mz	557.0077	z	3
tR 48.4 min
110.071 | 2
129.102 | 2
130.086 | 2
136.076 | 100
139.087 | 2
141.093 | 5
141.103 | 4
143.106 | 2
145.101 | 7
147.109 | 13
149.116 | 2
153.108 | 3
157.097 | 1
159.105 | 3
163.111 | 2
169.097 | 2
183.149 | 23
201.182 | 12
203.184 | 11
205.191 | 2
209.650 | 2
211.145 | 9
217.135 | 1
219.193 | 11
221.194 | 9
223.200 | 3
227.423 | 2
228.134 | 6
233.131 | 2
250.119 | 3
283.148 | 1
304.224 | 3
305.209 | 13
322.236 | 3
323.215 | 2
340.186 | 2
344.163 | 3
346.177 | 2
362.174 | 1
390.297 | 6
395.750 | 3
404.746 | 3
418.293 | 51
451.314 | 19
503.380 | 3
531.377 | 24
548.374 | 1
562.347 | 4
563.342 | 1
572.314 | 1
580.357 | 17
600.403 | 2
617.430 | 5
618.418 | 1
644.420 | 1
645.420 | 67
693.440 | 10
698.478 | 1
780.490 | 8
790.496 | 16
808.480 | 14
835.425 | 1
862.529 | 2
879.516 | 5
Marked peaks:
y1 451.314
y2 580.357
y3 693.440
y4 790.496
y4²⁺ 395.750
b1 418.293
b2 531.377
b3 645.420
b4 808.480
b5 879.516
y2-H2O 562.347
a1 390.297
a2 503.380
a3 617.430
a4 780.490
internal AP 169.097
internal PL-CO 183.149
internal PL 211.145
internal LN 228.134
internal PLE 340.186
immonium Y 136.076
cleaved tag 305.209
Ranking:
1. [iTRAQ8plex]-LLNYAPLEK[iTRAQ8plex] - 99%
Modified residues: an iTRAQ 8-plex tag on the N-terminus and an iTRAQ 8-plex tag on K9; Elemental formula: C64[13C]14H129N17[15N]2O20; Monoisotopic mass: 1668.0072 Da; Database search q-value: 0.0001; Measured neutral mass: 1668.001 Da; Order not shown by the fragments: none

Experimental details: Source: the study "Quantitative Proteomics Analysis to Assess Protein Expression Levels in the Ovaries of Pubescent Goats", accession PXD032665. Biological source: Capra hircus. Sample conditions: strain: Anhui white goat; material: ovary; itraq mix: prepubertal and pubertal ovaries. Peptides were produced with trypsin as the protease. The instrument was Q Exactive HF.